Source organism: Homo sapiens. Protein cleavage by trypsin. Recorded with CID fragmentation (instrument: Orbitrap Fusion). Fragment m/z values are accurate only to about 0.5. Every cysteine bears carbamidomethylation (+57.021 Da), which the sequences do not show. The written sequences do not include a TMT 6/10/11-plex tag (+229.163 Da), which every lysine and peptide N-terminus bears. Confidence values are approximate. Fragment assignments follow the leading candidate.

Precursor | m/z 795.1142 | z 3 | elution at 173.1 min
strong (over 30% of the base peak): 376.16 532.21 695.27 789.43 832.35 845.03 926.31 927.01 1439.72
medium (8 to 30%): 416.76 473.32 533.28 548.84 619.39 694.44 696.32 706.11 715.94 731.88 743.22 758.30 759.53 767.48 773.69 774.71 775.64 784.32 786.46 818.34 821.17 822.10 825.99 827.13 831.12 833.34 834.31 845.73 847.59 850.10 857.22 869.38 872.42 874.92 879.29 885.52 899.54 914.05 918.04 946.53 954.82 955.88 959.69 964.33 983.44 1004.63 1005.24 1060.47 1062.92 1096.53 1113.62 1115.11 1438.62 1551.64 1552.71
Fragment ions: 376.16 (y1); 532.21 (y3); 695.27 (y4); 832.35 (y5); 416.76 (y5++); 473.32 (y6++); 1060.47 (y7); 758.30 (y11++); 619.39 (b3); 869.38 (b5); 983.44 (b6); 1096.53 (b7); 1438.62 (b10); 1551.64 (b11); 845.03 (b12++); 926.31 (b13++); 954.82 (b14++); 767.48 (b11-H2O++); 533.28 (y3 isotope); 696.32 (y4 isotope); 833.34 (y5 isotope)
Assignment: EFISYNINIDIHYGVK
How sure: highly likely, 90%
Other candidates: nothing close
Modifications: only the fixed ones | Monoisotopic mass: 2382.2989 Da | Explained intensity: 44% | Source protein: Cytoplasmic dynein 1 heavy chain 1 (DYNC1H1, Q14204) | Protein positions: 97-112 | Precursor neutral mass: 2382.321 Da